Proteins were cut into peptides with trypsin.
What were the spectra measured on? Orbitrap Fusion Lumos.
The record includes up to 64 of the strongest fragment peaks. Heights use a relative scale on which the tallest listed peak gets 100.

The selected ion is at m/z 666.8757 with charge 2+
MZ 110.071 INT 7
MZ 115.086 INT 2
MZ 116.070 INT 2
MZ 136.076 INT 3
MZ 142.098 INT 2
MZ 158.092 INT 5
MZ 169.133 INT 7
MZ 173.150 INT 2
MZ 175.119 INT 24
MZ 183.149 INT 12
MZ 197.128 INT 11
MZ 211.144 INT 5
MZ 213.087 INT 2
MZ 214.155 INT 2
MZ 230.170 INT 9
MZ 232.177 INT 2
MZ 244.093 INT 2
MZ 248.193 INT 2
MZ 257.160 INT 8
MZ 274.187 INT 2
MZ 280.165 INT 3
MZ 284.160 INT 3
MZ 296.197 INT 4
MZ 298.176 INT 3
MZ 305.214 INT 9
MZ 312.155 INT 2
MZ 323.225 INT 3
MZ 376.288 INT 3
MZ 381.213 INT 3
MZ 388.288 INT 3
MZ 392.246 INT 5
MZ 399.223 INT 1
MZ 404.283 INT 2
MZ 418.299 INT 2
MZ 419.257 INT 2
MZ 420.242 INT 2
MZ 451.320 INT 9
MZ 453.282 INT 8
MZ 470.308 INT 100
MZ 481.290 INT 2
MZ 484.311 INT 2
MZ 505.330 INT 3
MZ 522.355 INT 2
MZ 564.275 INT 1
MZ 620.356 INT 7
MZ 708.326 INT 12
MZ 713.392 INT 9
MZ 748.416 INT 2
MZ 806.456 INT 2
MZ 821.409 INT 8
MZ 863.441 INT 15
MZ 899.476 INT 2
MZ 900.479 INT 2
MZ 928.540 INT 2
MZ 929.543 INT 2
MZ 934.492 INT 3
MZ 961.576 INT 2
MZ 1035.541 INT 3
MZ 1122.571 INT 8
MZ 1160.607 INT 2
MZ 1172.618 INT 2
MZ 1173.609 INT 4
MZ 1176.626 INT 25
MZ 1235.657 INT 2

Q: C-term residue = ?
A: R = arginine.

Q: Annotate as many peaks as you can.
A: y1 (175.119), y2 (274.187), y4 (470.308), y6 (713.392), b1 (392.246), b2 (505.330), b3 (620.356), b4 (748.416), b5 (863.441), y1-NH3 (158.092), y2-NH3 (257.160), y4-NH3 (453.282), internal-PV-CO (169.133), internal-PV (197.128), internal-DP (213.087), internal-DQ (244.093), internal-PVV (296.197), internal-DPV (312.155), tag ion (305.214)

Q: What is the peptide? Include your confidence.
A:
1. (tmtpro)-SLDQDPVVR (99%)

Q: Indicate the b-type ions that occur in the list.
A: b1, b2, b3, b4 and b5.

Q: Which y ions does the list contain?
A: y1, y2, y4 and y6.

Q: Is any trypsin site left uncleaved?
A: Count: 0.

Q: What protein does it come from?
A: Heat shock protein 105 kDa (Hsph1, Q61699), residues 774 to 782.